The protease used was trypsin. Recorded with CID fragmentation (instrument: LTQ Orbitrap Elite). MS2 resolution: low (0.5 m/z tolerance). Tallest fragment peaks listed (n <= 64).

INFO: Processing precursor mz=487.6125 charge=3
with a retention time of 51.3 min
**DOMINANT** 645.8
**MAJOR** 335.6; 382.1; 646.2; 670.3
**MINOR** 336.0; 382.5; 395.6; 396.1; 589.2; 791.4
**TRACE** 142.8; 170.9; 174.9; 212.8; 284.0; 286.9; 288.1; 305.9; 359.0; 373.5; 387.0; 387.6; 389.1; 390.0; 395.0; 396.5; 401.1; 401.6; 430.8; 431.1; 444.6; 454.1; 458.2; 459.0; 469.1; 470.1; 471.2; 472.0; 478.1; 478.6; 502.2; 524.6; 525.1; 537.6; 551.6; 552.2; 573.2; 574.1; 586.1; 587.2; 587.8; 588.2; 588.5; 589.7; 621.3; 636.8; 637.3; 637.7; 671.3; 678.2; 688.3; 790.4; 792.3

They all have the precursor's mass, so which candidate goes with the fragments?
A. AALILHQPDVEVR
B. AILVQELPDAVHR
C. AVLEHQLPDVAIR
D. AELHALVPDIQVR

C, peptide AVLEHQLPDVAIR. A count of matched b and y ions gives 3 for A, 3 for B, 20 for C and 3 for D.

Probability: 99%
Fragment assignments:
| m/z | ion |
|---|---|
| 645.8 | y11++ |
| 335.6 | y6++ |
| 670.3 | y6 |
| 791.4 | b7 |
| 396.1 | b7++ |
| 589.2 | y10++ |
| 671.3 | y6 isotope |
| 430.8 | y11+++ |
| 573.2 | y5 |
| 170.9 | b2 |
| 792.3 | b7 isotope |
| 444.6 | b8++ |
| 458.2 | y4 |
| 174.9 | y1 |
| 502.2 | b9++ |
| 678.2 | b6 |
| 574.1 | y5 isotope |
| 587.2 | b11++ |
| 524.6 | y9++ |